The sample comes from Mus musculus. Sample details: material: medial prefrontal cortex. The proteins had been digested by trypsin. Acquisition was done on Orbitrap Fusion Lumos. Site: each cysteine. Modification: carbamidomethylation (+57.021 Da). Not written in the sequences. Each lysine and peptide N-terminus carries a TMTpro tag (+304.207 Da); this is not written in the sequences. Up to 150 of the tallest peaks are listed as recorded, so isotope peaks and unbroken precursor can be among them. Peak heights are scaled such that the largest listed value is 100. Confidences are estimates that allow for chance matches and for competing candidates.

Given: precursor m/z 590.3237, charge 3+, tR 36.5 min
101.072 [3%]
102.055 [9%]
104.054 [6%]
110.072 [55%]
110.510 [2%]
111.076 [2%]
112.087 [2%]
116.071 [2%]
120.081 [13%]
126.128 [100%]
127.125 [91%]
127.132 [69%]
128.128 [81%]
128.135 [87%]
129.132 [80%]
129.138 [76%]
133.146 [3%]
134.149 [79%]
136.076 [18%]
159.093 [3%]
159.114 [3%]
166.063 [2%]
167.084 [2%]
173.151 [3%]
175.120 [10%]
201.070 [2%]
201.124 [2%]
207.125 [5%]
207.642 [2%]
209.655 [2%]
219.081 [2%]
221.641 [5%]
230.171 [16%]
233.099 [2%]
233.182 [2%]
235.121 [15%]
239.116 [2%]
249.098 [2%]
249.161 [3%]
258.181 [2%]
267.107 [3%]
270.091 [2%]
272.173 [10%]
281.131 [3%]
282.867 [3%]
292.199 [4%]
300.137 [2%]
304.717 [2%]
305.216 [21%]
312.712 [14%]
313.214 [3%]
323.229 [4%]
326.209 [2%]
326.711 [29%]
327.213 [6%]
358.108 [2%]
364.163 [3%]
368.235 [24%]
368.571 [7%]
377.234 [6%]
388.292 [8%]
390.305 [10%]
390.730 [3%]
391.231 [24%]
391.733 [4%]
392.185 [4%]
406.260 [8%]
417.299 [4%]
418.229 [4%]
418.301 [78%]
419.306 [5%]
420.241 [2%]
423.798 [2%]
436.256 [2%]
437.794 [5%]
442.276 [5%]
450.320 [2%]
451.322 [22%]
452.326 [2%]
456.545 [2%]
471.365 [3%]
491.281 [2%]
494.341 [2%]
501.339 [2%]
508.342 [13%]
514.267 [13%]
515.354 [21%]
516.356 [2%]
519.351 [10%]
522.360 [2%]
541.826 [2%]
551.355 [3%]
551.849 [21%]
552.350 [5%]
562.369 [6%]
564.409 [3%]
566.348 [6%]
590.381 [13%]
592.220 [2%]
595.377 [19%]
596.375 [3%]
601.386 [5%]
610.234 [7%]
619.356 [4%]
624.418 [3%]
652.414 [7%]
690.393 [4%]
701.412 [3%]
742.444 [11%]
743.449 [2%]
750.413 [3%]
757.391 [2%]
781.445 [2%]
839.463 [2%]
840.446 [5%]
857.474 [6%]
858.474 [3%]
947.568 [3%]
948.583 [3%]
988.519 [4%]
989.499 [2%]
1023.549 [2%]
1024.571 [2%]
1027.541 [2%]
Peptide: LPHEMDFSGK (confidence 0.99)
Modifications: only the fixed ones
Chemical formula: C67[13C]14H127N15[15N]4O22S
Theoretical neutral mass: 1767.9475 Da
Mass error: +1.0 ppm
Source protein: Glycine dehydrogenase (decarboxylating), mitochondrial (Gldc, Q91W43)
Residues: 253-262
Organism: Mus musculus
Measured neutral mass: 1767.949 Da
Order taken from the database: none
Ion assignments: 126.13 tag reporter | 127.13 tag reporter | 128.14 tag reporter | 128.13 tag reporter | 129.13 tag reporter | 134.15 tag reporter | 418.30 b1+ | 129.14 tag reporter | 127.13 tag reporter | 110.07 immonium H | 326.71 b3++ | 391.23 b4++ | 451.32 y1+ | 515.35 b2+ | 305.22 whole tag | 595.38 y3+ | 235.12 internal-PH | 120.08 immonium F | 508.34 y2+ | 514.27 b6++ | 742.44 y4+ | 390.31 a1+ | 102.06 immonium E | 652.41 b3+ | 610.23 internal-PHEMD | 104.05 immonium M | 857.47 y5+ | 327.21 b3++ M+1 | 840.45 y5-NH3+ | 419.31 b1+ M+1 | 207.13 internal-PH-CO | 988.52 y6+ | 391.73 b4++ M+1 | 596.38 y3+ M+1 | 624.42 a3+ | 133.15 tag reporter | 364.16 internal-PHE | 858.47 y5+ M+1 | 516.36 b2+ M+1 | 743.45 y4+ M+1 | 452.33 y1+ M+1 | 839.46 y5-H2O+ | 111.08 immonium H M+1